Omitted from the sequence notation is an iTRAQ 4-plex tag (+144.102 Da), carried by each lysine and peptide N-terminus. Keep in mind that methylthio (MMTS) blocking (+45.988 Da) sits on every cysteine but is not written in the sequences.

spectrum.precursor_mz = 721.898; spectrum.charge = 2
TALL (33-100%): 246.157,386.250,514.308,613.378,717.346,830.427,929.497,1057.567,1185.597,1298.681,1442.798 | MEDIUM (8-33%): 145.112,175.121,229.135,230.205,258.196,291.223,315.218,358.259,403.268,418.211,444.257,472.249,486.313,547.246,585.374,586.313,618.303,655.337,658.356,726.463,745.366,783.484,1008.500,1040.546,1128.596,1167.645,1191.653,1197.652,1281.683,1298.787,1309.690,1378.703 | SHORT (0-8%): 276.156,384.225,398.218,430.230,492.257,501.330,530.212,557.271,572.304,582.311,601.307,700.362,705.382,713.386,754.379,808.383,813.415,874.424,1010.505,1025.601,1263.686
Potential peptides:
* LGAQVLGIEGDAR 99%
Mods: only the fixed ones
Molecular formula: C59[13C]3H107N18[15N]O20
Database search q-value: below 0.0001
Species: Acidithiobacillus ferrooxidans
Measured neutral mass: 1441.781 Da
Ion assignments: y1 175.12, y2 246.16, y4 418.21, y5 547.25, y7 717.35, y8 830.43, y9 929.50, y10 1057.57, y11 1128.60, b1 258.20, b2 315.22, b3 386.25, b4 514.31, b5 613.38, b6 726.46, b7 783.48, b9 1025.60, b11 1197.65, y5-NH3 530.21, y8-NH3 813.42, y10-NH3 1040.55, a3 358.26, a4 486.31, precursor-NH3++ 713.39, precursor 1442.80

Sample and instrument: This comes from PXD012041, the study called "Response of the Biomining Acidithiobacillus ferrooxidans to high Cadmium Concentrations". The sample was sourced from Acidithiobacillus ferrooxidans ATCC 53993. Sample conditions: strain: ATCC 53993; material: cells; itraq mix: control (114), adapted to 100 mM CdSO4 (115), 60 min shock in 75 mM CdSO4 (116). The protease used was trypsin. Spectra were acquired on TripleTOF 5600.